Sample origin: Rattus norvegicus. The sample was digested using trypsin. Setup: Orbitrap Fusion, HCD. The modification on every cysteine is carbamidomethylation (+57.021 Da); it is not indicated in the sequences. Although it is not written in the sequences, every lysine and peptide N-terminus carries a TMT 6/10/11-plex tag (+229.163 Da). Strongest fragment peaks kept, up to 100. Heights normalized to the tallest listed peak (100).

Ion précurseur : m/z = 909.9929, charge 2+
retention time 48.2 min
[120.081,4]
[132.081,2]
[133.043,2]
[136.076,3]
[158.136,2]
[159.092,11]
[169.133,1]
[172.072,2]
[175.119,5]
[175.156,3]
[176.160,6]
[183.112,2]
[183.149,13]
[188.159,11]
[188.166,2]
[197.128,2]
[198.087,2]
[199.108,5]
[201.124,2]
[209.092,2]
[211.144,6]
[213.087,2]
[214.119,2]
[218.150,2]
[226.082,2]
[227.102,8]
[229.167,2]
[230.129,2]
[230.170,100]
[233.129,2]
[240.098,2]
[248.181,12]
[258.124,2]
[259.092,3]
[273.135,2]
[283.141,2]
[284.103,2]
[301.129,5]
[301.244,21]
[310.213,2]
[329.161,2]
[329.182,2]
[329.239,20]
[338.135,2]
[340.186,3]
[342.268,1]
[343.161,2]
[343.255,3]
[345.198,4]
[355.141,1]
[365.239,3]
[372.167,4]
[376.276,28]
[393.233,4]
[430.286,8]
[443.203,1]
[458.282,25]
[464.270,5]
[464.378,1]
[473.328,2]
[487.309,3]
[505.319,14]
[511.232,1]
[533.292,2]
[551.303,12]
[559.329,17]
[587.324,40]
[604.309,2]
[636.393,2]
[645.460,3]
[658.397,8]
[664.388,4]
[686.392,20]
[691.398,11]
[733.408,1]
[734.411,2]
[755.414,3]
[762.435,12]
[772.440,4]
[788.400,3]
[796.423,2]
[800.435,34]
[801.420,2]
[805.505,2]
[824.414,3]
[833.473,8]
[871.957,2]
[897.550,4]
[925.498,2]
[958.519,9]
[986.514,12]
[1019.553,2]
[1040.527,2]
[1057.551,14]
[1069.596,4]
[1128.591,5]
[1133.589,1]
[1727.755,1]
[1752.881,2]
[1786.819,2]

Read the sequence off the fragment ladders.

The precursor at m/z 909.9929, charge 2+, has a neutral mass of 1817.971 Da.

The y series goes from the C-terminus, and its starting value is water plus a proton (19.018):
y1 376.276: +357.258 = K(+229.16)
y2 505.319: +129.043 = E
y3 691.398: +186.079 = W
y4 762.435: +71.037 = A
y5 833.473: +71.038 = A
y6 1019.553: +186.080 = W
y7 1133.589: +114.036 = N
Remaining mass between the last y ion and MH+: 685.39 = an unresolved gap

Series: b; read from: N-terminus; start: a proton (1.007):
b1 329.239: +328.232 = V with the terminal +229.16
b2 458.282: +129.043 = E
b3 587.324: +129.042 = E
b4 686.392: +99.068 = V
b5 800.435: +114.043 = N
b6 986.514: +186.079 = W
b7 1057.551: +71.037 = A
b8 1128.591: +71.040 = A
Difference between MH+ less water and the last b ion: 672.38 = an unresolved gap

The sequence assigned to this spectrum is VEEVNWAAWEK, and its computed mass is 1817.972 Da.

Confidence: very strong
Assignments: 159.092 is imm. W, 214.119 is internal VN, 230.129 is internal WA-CO, 230.170 is tag ion, 258.124 is internal WA, 259.092 is internal EE, 273.135 is internal NW-CO, 301.129 is internal NW, 301.244 is a_1, 329.161 is internal WAA, 329.239 is b_1, 343.161 is internal EVN, 372.167 is internal NWA, 376.276 is y_1, 430.286 is a_2, 443.203 is internal NWAA, 458.282 is b_2, 487.309 is y_2-H2O, 505.319 is y_2, 559.329 is a_3, 587.324 is b_3, 658.397 is a_4, 686.392 is b_4, 691.398 is y_3, 762.435 is y_4, 772.440 is a_5, 800.435 is b_5, 833.473 is y_5, 958.519 is a_6, 986.514 is b_6, 1019.553 is y_6, 1040.527 is b_7-NH3, 1057.551 is b_7, 1128.591 is b_8, 1133.589 is y_7